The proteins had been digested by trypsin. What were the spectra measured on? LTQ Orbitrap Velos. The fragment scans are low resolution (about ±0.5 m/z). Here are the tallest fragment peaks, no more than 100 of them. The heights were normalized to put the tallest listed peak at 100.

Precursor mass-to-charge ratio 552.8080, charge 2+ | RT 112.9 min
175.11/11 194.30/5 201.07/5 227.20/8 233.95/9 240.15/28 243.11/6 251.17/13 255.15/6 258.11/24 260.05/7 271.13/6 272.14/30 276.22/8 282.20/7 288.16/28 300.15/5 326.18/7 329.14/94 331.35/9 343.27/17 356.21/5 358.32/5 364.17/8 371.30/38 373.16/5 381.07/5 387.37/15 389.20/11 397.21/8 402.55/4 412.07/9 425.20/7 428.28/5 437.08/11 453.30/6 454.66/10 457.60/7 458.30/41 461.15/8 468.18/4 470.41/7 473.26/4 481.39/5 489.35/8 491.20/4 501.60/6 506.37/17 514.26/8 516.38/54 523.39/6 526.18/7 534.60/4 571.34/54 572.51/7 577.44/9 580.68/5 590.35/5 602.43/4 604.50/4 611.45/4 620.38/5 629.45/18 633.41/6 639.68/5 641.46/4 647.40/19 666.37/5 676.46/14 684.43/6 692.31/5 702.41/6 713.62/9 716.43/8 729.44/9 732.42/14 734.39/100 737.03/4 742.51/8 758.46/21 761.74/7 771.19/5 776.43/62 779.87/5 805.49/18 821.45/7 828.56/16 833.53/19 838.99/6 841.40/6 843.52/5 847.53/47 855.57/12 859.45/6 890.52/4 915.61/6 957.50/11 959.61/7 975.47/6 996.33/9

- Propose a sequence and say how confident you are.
  GSILYLEGPR
Assignment confidence: 99%

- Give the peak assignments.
  175.11 is y1+, 240.15 is b3-H2O+, 255.15 is y2-NH3+, 258.11 is b3+, 272.14 is y2+, 329.14 is y3+, 343.27 is a4+, 371.30 is b4+, 458.30 is y4+, 516.38 is b5-H2O+, 571.34 is y5+, 572.51 is y5+ isotope, 629.45 is b6-H2O+, 647.40 is b6+, 716.43 is y6-H2O+, 734.39 is y6+, 758.46 is b7-H2O+, 776.43 is b7+, 805.49 is a8+, 833.53 is b8+, 847.53 is y7+

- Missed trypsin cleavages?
  Missed cleavages: none.